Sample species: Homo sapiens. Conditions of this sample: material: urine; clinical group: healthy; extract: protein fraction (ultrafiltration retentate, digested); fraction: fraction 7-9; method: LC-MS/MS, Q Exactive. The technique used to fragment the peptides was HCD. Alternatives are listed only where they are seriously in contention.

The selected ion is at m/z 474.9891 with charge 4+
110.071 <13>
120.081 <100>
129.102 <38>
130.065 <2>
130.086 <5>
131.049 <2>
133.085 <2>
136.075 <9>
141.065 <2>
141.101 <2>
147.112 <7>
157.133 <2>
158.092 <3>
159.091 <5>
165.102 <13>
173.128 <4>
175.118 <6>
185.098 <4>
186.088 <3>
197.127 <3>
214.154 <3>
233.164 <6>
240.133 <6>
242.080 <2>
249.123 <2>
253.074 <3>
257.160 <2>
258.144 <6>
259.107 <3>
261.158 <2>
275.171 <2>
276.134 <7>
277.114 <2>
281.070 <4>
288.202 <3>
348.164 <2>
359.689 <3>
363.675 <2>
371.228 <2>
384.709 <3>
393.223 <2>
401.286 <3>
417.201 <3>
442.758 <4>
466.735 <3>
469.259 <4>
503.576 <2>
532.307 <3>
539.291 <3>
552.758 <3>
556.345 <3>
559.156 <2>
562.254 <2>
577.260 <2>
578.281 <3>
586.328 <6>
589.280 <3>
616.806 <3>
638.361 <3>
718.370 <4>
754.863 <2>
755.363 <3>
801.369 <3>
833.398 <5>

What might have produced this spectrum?
FQLFEKGDVN[+0.9840]GEKEQK
ID confidence: 0.99

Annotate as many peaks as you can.
| m/z | ion |
|---|---|
| 147.112 | y1+ |
| 275.171 | y2+ |
| 532.307 | y4+ |
| 718.370 | y6+ |
| 359.689 | y6++ |
| 833.398 | y7+ |
| 417.201 | y7++ |
| 466.735 | y8++ |
| 552.758 | y10++ |
| 616.806 | y11++ |
| 754.863 | y13++ |
| 503.576 | y13+++ |
| 276.134 | b2+ |
| 129.102 | y1-H2O+ |
| 130.086 | y1-NH3+ |
| 257.160 | y2-H2O+ |
| 258.144 | y2-NH3+ |
| 259.107 | b2-NH3+ |
| 233.164 | int(LF-CO) |
| 261.158 | int(LF) |
| 120.081 | imm. F |
| 755.363 | y13++ isotope |